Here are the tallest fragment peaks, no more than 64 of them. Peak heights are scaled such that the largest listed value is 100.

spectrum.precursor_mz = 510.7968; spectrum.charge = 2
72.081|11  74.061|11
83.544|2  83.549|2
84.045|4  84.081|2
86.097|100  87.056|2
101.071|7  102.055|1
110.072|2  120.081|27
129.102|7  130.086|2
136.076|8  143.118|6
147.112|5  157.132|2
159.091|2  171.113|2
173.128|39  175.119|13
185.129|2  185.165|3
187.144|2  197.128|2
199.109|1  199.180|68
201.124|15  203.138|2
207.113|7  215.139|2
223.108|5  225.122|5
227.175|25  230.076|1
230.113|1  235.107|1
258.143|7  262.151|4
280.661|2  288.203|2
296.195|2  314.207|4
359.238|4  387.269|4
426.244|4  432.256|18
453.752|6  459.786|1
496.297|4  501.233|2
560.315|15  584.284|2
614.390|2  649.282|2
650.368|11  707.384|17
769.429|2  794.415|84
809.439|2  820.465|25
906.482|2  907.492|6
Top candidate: LLSFQGISR (99%)
Chemical formula: C46H77N13O13 | Theoretical neutral mass: 1019.5764 Da | Precursor error: +2.6 ppm | Cleavages seen: 7 of 8 | Neutral mass: 1019.579 Da | Order taken from the database: G6-I7
Fragment annotation:
84.045	imm(Q-NH3)
86.097	imm(L/I)
101.071	imm(Q)
120.081	imm(F)
143.118	int(GI-CO)
171.113	int(GI)
173.128	int(LS-CO)
175.119	y1
199.180	a2
201.124	int(LS)
207.113	int(SF-CO)
227.175	b2
235.107	int(SF)
258.143	int(GIS)
262.151	y2
280.661	y5++
296.195	b3-H2O
314.207	b3
432.256	y4
560.315	y5
707.384	y6
794.415	y7
907.492	y8

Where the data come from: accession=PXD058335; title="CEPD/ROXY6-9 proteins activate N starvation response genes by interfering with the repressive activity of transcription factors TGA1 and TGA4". This one is from Arabidopsis thaliana. Sample conditions: strain: Col-0; material: root; treatment: biotin 150 µM, 1 h; extract: streptavidin pull-down of biotinylated proteins. Protein digestion was performed with trypsin. Acquired on Q Exactive HF. Note that fragments of known charge are reported as if singly charged.